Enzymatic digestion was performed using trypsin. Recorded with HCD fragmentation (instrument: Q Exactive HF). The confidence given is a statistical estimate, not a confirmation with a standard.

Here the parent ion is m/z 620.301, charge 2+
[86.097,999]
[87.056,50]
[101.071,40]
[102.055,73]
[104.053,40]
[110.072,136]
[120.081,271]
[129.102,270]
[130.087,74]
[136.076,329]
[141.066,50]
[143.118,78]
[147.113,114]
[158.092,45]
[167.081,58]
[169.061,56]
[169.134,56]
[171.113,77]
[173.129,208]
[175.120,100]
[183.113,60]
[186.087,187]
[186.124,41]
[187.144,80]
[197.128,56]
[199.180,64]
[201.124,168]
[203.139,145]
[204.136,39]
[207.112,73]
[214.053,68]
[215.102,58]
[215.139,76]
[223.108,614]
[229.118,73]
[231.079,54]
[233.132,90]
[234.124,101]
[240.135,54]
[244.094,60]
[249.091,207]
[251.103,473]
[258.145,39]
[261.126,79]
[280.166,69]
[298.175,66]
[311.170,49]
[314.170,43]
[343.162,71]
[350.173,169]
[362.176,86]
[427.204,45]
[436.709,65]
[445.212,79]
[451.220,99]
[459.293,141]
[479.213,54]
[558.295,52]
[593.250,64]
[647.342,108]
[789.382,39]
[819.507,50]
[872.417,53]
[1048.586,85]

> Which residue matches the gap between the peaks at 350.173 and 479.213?
The step is 129.040; glutamate (E) has residue mass 129.043 and matches it.

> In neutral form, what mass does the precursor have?
Neutral mass: 1238.587 Da; formula: (m/z − 1.00728) × 2.

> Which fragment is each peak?
L/I immonium = 86.097, a2 = 223.108, b2 = 251.103, Y immonium = 136.076, internal VT-28 = 173.129, internal TM[Oxidation] = 249.091, b3 = 350.173, internal VT = 201.124, y2 = 203.139, y6 = 647.342, y4 = 451.220, internal M[Oxidation]L-28 = 233.132, internal TM[Oxidation]L = 362.176, internal PVTM[Oxidation] = 445.212, internal M[Oxidation]L = 261.126, internal VE = 229.118, E immonium = 102.055, internal VEN = 343.162, internal PVT-18 = 280.166, internal PVT = 298.175, b5 = 593.250, internal EN = 244.094, internal VT-18 = 183.113, internal PV-28 = 169.134, internal PV = 197.128, internal TM[Oxidation]-18 = 231.079, b4 = 479.213, b8-18 = 872.417, internal PVTM[Oxidation]L = 558.295, N immonium = 87.056, internal NPV = 311.170, M immonium = 104.053, b7 = 789.382

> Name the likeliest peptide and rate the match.
- SYVENPVTM[Oxidation]LA | 99%

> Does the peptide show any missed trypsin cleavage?
No missed sites.